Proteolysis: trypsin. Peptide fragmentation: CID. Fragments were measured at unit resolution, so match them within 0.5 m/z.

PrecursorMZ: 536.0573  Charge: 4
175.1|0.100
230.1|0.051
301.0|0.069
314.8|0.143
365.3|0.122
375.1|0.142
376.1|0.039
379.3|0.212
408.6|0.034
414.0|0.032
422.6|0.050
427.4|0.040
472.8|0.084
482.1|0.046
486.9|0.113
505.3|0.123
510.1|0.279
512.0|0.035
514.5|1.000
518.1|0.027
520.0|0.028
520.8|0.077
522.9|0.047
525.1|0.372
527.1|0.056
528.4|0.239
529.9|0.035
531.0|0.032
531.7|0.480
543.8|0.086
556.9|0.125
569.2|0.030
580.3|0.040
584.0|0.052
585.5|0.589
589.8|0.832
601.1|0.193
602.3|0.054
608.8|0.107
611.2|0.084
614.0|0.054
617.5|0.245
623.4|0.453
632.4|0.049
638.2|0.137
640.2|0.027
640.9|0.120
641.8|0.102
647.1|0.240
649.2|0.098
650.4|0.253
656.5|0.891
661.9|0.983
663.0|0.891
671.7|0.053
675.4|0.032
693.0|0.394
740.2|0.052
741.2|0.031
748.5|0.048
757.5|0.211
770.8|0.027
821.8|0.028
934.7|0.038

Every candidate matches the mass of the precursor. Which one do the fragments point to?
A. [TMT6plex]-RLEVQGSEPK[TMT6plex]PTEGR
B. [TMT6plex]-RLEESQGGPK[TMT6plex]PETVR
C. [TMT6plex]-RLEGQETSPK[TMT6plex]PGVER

[TMT6plex]-RLEESQGGPK[TMT6plex]PETVR, candidate B. b and y ions that find a matching peak: 7 for A, 23 for B and 9 for C.

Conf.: 99%
Matched peaks: y1 +R at 175.1; y3 +TV at 375.1; y5 +PE at 601.1; y7++ +PK[TMT6plex] at 528.4; y8++ +G at 556.9; y9++ +G at 585.5; y10++ +Q at 649.2; y11++ +S at 693.0; y12+++ +E at 505.3; y13++ +E at 821.8; b3++ +[TMT6plex]-RLE at 314.8; b4++ +E at 379.3; b5++ +S at 422.6; b6++ +Q at 486.9; b8++ +GG at 543.8; b10++ +PK[TMT6plex] at 770.8; b10+++ at 514.5; b12+++ +PE at 589.8; b13+++ +T at 623.4; b14+++ +V at 656.5; b2-NH3 at 482.1; b3-NH3 at 611.2; b4-NH3 at 740.2; y12++ or b4 at 757.5; precursor-H2O++++ at 531.7; y3 13C at 376.1; y5 13C at 602.3; b4-NH3 13C at 741.2